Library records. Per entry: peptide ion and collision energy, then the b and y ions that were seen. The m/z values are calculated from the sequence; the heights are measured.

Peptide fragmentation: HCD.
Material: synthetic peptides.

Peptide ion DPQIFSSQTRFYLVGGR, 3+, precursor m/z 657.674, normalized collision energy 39
175.119 270 y1
213.087 180 b2
232.140 20 y2
289.162 170 y3
341.146 310 b3
388.230 140 y4
454.230 50 b4
484.277 40 y8(2+)
501.314 110 y5
534.801 50 y9(2+)
598.830 60 y10(2+)
642.346 130 y11(2+)
664.378 130 y6
685.862 390 y12(2+)
759.397 999 y13(2+)
811.446 180 y7
815.939 539 y14(2+)
879.968 190 y15(2+)
928.494 10 y16(2+)

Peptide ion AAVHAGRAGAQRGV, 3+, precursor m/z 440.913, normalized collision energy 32
143.081 90 b2
242.150 10 b3
379.209 30 b4
436.246 160 y9(2+)
459.267 10 y4
471.765 789 y10(2+)
530.305 10 y5
540.294 999 y11(2+)
587.326 30 y6
589.829 330 y12(2+)
625.347 70 y13(2+)
658.363 30 y7

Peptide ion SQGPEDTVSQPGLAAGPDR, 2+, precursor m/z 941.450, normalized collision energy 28
175.119 40 y1
216.098 50 b2
273.119 30 b3
387.199 50 y3
444.220 160 y4
499.215 30 b5
515.257 130 y5
586.294 180 y6
614.242 60 b6
699.378 20 y7
715.289 40 b7
756.400 40 y8
805.394 120 y16(2+)
814.358 140 b8
833.905 260 y17(2+)
853.453 999 y9
901.390 30 b9
981.511 130 y10
1029.448 110 b10
1068.543 420 y11
1167.612 130 y12
1268.659 80 y13
1296.607 20 b13
1367.644 20 b14
1383.686 50 y14
1438.681 20 b15
1666.803 20 y17

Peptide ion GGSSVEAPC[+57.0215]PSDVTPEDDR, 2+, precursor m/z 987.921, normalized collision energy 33
175.119 70 y1
202.082 20 b3
289.114 30 b4
290.146 230 y2
388.183 40 b5
405.173 40 y3
517.225 30 b6
565.752 40 y10(2+)
588.262 80 b7
631.268 440 y5
645.767 50 y11(2+)
685.315 20 b8
694.293 180 y12(2+)
729.812 100 y13(2+)
732.316 180 y6
831.384 200 y7
845.346 40 b9
946.411 60 y8
1033.443 30 y9
1130.496 509 y10
1290.527 80 y11
1344.574 20 b14
1387.579 999 y12
1458.617 190 y13
1570.669 20 b16
1587.659 80 y14

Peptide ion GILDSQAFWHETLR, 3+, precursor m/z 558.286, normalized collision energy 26
171.113 130 b2
175.119 50 y1
284.197 50 b3
389.251 20 y3
421.219 20 y6(2+)
518.293 50 y4
530.272 110 y8(2+)
594.301 20 y9(2+)
637.817 400 y10(2+)
655.352 90 y5
695.331 679 y11(2+)
751.873 999 y12(2+)
841.432 80 y6
988.500 70 y7
1059.537 50 y8

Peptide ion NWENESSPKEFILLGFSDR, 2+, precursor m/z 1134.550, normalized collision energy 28
175.119 440 y1
301.130 330 b2
430.172 170 b3
524.246 110 y4
581.268 539 y5
673.258 190 b5
694.352 410 y6
807.436 300 y7
862.946 160 y15(2+)
919.968 549 y16(2+)
920.520 150 y8
984.489 649 y17(2+)
1067.588 400 y9
1077.529 240 y18(2+)
1196.631 290 y10
1201.512 200 b10
1348.580 160 b11
1421.779 999 y12
1461.664 200 b12
1508.811 340 y13
1574.749 110 b13
1595.843 400 y14
1687.833 150 b14
1724.885 140 y15
1838.928 220 y16